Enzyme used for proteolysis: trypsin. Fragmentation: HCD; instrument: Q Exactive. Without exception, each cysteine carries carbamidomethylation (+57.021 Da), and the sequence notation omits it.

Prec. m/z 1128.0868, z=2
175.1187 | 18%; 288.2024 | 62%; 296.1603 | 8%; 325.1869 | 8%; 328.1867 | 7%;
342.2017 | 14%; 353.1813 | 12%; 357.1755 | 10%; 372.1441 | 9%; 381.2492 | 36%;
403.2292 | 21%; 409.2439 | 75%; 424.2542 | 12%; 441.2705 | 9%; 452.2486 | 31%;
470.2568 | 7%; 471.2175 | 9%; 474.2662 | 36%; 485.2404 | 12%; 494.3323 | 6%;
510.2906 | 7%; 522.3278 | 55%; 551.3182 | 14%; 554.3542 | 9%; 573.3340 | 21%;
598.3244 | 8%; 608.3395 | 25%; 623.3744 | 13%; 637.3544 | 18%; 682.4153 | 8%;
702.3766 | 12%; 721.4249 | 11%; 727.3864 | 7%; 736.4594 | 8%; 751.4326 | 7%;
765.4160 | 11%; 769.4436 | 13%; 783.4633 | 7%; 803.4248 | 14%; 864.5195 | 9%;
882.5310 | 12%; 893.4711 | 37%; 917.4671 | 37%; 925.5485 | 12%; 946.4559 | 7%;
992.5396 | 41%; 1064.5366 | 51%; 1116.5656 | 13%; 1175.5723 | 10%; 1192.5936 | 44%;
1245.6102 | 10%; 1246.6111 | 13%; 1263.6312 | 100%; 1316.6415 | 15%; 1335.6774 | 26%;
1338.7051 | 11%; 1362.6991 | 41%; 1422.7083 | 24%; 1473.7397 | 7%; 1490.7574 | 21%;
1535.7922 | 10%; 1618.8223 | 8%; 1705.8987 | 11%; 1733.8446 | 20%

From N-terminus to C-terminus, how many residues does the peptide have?
20 residues.

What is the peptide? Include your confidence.
[-17.0265]-QLALLDQQVAQFNTEVADLR (confidence 0.99)

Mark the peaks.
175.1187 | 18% [y1]; 288.2024 | 62% [y2]; 296.1603 | 8% [b3]; 325.1869 | 8% [?]; 328.1867 | 7% [?];
342.2017 | 14% [internal-LLD]; 353.1813 | 12% [?]; 357.1755 | 10% [internal-LDQ]; 372.1441 | 9% [?]; 381.2492 | 36% [a4];
403.2292 | 21% [y3]; 409.2439 | 75% [b4]; 424.2542 | 12% [?]; 441.2705 | 9% [?]; 452.2486 | 31% [?];
470.2568 | 7% [internal-LLDQ]; 471.2175 | 9% [internal-DQQV]; 474.2662 | 36% [y4]; 485.2404 | 12% [?]; 494.3323 | 6% [a5];
510.2906 | 7% [?]; 522.3278 | 55% [b5]; 551.3182 | 14% [?]; 554.3542 | 9% [?]; 573.3340 | 21% [y5];
598.3244 | 8% [?]; 608.3395 | 25% [?]; 623.3744 | 13% [?]; 637.3544 | 18% [b6]; 682.4153 | 8% [?];
702.3766 | 12% [y6]; 721.4249 | 11% [?]; 727.3864 | 7% [?]; 736.4594 | 8% [?]; 751.4326 | 7% [?];
765.4160 | 11% [b7]; 769.4436 | 13% [?]; 783.4633 | 7% [?]; 803.4248 | 14% [y7]; 864.5195 | 9% [?];
882.5310 | 12% [?]; 893.4711 | 37% [b8]; 917.4671 | 37% [y8]; 925.5485 | 12% [?]; 946.4559 | 7% [?];
992.5396 | 41% [b9]; 1064.5366 | 51% [y9]; 1116.5656 | 13% [?]; 1175.5723 | 10% [y10-NH3]; 1192.5936 | 44% [y10];
1245.6102 | 10% [y11-H2O]; 1246.6111 | 13% [y11-NH3]; 1263.6312 | 100% [y11]; 1316.6415 | 15% [?]; 1335.6774 | 26% [?];
1338.7051 | 11% [b12]; 1362.6991 | 41% [y12]; 1422.7083 | 24% [?]; 1473.7397 | 7% [y13-NH3]; 1490.7574 | 21% [y13];
1535.7922 | 10% [b14-H2O]; 1618.8223 | 8% [y14]; 1705.8987 | 11% [?]; 1733.8446 | 20% [y15]

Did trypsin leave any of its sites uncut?
No missed cleavages.